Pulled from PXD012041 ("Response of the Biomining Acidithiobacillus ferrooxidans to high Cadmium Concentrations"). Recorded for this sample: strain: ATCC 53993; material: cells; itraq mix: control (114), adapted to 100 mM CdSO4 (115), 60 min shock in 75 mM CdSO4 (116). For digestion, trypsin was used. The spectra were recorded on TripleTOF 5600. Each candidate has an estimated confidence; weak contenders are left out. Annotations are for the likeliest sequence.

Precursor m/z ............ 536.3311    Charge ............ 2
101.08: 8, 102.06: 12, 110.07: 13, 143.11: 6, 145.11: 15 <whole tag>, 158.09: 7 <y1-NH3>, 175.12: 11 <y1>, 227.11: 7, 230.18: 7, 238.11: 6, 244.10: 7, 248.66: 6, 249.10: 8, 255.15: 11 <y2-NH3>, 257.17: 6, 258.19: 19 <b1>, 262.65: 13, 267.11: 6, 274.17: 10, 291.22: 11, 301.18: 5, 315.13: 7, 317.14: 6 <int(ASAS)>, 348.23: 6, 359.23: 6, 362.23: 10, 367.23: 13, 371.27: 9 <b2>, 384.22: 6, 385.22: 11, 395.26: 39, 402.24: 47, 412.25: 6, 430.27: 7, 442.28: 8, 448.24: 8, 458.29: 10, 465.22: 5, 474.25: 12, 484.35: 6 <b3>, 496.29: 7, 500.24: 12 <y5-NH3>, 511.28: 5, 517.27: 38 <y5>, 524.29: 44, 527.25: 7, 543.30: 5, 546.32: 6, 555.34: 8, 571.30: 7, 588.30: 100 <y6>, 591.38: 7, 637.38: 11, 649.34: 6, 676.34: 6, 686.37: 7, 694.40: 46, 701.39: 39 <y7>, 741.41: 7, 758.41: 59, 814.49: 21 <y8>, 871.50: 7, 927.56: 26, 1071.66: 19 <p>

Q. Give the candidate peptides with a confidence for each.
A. [iTRAQ4plex]-LILASASPR
Chance of being right: 95%
Other candidates: none

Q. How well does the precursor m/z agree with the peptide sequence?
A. The m/z should be 536.3358 in theory, so the error is -8.7 ppm.

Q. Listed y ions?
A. y1, y5, y6, y7 and y8.